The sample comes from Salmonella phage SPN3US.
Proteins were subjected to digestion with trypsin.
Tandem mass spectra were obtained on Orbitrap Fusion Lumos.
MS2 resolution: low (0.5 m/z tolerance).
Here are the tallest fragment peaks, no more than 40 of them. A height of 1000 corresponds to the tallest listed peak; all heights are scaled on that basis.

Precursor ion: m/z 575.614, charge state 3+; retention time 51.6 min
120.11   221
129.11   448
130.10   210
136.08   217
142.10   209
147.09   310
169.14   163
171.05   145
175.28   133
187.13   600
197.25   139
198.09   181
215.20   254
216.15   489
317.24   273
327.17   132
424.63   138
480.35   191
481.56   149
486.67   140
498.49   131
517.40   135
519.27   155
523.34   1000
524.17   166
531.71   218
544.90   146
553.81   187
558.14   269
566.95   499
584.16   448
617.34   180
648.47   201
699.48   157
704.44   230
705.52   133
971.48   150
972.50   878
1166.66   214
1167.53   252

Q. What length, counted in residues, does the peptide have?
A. 16 amino acid residues.

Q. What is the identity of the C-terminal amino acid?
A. Residue: lysine (K).

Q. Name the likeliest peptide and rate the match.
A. ITNTEGGSFNSHYGIK
Confidence: confident

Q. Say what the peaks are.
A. a2 (187.13), y1-H2O (129.11), y11^2 (584.16), y1 (147.09), y3 (317.24), b2 (215.20), y6 (704.44), immonium F (120.11), immonium Y (136.08), y11 (1166.66), y12^2 (648.47), y4 (480.35), y5 (617.34), b2-H2O (197.25), y6 isotope (705.52)

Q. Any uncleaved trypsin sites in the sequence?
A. No.

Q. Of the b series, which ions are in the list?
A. b2.